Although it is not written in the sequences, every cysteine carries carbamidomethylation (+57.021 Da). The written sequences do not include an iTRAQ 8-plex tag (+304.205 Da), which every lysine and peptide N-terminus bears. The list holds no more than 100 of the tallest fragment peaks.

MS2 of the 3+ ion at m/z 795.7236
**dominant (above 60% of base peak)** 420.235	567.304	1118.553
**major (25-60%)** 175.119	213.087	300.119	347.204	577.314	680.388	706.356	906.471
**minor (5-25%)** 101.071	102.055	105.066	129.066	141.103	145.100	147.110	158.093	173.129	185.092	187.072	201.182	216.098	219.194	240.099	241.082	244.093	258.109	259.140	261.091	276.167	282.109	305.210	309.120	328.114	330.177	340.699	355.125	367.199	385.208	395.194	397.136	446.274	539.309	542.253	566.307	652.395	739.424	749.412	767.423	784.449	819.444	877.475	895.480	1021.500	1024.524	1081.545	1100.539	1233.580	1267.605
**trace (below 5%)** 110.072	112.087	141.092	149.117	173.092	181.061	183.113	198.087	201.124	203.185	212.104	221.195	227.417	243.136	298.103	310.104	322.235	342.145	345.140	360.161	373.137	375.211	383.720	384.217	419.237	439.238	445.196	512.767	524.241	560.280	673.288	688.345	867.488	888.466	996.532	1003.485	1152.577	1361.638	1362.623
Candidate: DFLSQEGADPDSIEMVATR [0.99]
Modified residues: only the fixed ones
Share of listed intensity explained: 84%
Peak annotations: 175.119 [y1+], 276.167 [y2+], 347.204 [y3+], 446.274 [y4+], 577.314 [y5+], 706.356 [y6+], 819.444 [y7+], 906.471 [y8+], 1021.500 [y9+], 1118.553 [y10+], 1233.580 [y11+], 1361.638 [y13+], 420.235 [b1+], 567.304 [b2+], 680.388 [b3+], 767.423 [b4+], 895.480 [b5+], 1024.524 [b6+], 1081.545 [b7+], 1152.577 [b8+], 1267.605 [b9+], 158.093 [y1-NH3+], 259.140 [y2-NH3+], 330.177 [y3-NH3+], 560.280 [y5-NH3+], 688.345 [y6-H2O+], 888.466 [y8-H2O+], 1003.485 [y9-H2O+], 1100.539 [y10-H2O+], 749.412 [b4-H2O+], 877.475 [b5-H2O+], 539.309 [a2+], 652.395 [a3+], 867.488 [a5+], 996.532 [a6+], 129.066 [int GA], 173.092 [int AT], 173.129 [int LS-CO], 183.113 [int LS-H2O], 185.092 [int DP-CO], 187.072 [int EG], 198.087 [int SQ-H2O], 201.124 [int LS], 213.087 [int DP], 216.098 [int SQ], 240.099 [int QE-H2O], 243.136 [int IE], 244.093 [int GAD], 258.109 [int QE], 261.091 [int EM], 282.109 [int PDS-H2O], 300.119 [int PDS], 328.114 [int DPD], 345.140 [int SQE], 360.161 [int EMV], 373.137 [int EGAD], 445.196 [int DSIE], 673.288 [int PDSIEM], 101.071 [Q immonium], 102.055 [E immonium], 112.087 [R-NH3 immonium]

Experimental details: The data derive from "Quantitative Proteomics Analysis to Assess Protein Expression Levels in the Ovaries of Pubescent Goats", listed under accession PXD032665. The sample material stems from Capra hircus. Experimental condition: strain: Anhui white goat; material: ovary; itraq mix: prepubertal and pubertal ovaries. Cleavage enzyme: trypsin. Spectra from Q Exactive HF.